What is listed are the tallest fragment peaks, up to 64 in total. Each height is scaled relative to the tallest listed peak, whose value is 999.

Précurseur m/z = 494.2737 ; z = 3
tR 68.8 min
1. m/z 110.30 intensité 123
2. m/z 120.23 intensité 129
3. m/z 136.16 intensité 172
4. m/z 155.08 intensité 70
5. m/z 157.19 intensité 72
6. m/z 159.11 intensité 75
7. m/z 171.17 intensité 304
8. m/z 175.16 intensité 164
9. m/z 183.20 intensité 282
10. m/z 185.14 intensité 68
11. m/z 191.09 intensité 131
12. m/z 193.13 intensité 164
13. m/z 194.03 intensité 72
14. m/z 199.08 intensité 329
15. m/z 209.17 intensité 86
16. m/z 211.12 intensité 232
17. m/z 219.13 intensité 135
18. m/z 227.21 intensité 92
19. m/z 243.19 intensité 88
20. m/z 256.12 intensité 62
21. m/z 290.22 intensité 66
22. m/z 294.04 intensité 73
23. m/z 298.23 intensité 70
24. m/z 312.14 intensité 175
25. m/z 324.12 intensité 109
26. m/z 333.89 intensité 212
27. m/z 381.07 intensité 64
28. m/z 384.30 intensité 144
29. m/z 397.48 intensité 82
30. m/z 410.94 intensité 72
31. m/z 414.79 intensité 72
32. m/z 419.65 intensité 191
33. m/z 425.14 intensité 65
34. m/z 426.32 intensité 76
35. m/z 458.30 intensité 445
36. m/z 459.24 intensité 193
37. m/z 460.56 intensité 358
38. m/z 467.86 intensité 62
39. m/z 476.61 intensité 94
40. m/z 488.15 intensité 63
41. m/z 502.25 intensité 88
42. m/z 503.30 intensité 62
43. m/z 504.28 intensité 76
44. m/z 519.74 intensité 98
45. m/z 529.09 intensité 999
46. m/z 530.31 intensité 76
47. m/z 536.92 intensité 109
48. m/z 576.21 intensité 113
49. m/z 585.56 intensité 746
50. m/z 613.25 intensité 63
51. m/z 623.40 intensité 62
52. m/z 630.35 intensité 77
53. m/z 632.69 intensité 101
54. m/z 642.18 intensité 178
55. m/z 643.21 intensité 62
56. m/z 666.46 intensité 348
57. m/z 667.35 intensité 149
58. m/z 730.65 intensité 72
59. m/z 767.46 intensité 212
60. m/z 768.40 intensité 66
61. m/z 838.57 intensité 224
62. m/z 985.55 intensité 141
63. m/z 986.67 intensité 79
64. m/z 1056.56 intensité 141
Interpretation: TPLLAFATHAPWR (0.99)
Chemical formula: C71H105N19O16
Theoretical neutral mass: 1479.7987 Da
Error: +0.4 ppm
Backbone bonds with an ion: 11 of 12
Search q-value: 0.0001
Interpreted peaks:
imm(F): 120.23
y1-H2O: 157.19
imm(W): 159.11
a2: 171.17
y1: 175.16
b2: 199.08
b3: 312.14
y5(2+): 333.89
y6(2+): 384.30
y7-H2O(2+): 410.94
y7(2+): 419.65
y3: 458.30
y12(3+): 460.56
b9-H2O(2+): 467.86
b9(2+): 476.61
y9(2+): 529.09
y10(2+): 585.56
y11(2+): 642.18
y5: 666.46
y5 iso1: 667.35
y6: 767.46
y6 iso1: 768.40
y7: 838.57
y8: 985.55
y8 iso1: 986.67
y9: 1056.56

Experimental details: The material is from Methylorubrum extorquens PA1. Recorded for this sample: strain: PA1; material: bacterial cells. Digestion protease: trypsin. Instrument used: Orbitrap Fusion. Fragmentation used: HCD. Fragment m/z values are accurate only to about 0.5.